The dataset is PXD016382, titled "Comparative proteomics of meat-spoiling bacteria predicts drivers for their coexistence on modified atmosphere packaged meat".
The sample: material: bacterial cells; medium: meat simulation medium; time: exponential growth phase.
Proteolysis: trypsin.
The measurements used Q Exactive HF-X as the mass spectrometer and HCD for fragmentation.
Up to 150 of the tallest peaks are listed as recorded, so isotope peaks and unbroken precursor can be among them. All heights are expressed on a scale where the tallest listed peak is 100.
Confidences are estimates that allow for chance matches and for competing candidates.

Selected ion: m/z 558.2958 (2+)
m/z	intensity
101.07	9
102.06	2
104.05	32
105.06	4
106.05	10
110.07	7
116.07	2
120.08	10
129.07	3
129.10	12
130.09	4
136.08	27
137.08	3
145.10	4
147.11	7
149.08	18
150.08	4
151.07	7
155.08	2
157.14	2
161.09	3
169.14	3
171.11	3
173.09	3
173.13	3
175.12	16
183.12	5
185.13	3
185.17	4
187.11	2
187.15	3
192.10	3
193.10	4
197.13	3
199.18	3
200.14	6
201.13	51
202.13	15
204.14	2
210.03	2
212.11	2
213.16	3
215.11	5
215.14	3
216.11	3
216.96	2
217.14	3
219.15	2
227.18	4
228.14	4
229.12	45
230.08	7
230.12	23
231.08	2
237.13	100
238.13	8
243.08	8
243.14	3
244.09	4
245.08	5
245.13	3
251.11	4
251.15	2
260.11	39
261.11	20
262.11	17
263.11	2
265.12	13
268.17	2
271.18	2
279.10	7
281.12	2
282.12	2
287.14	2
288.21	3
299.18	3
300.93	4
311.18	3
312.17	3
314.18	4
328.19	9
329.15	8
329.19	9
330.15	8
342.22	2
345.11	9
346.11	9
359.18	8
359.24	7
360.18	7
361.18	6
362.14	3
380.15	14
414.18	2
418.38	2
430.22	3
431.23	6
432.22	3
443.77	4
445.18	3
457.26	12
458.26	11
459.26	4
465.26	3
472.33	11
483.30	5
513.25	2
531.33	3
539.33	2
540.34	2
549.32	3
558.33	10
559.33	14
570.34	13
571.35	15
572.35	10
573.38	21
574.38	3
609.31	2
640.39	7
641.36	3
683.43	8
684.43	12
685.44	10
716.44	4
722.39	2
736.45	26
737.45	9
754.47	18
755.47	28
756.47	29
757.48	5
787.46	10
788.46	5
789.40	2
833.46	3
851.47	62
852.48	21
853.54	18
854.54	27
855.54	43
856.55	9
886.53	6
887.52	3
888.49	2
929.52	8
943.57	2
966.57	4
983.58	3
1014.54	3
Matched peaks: 175.12 y1, 288.21 y2, 359.24 y3, 472.33 y4, 573.38 y5, 736.45 y6, 851.47 y7, 1014.54 y8, 265.12 b2, 380.15 b3, 271.18 y2-NH3, 342.22 y3-NH3, 833.46 y7-H2O, 362.14 b3-H2O, 237.13 a2, 136.08 Imm-Y, 137.08 Imm-Y isotope, 238.13 a2 isotope, 574.38 y5 isotope, 737.45 y6 isotope, 852.48 y7 isotope
Candidate peptides:
- TYDYTIAIR	99%
Modified residues: none
Formula: C51H78N12O16
Monoisotopic mass: 1114.5659 Da
Mass error: +10.0 ppm
Intensity explained: 26%
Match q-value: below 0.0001
Observed mass: 1114.577 Da
Apparently also in the isolation window: MQVAIIGAGPR/2 at m/z 556.82, with 260.11 b2, 329.19 y3, 359.18 b3, 430.22 b4, 457.26 y5, 570.34 y6, 683.43 y7, 754.47 y8, 853.54 y9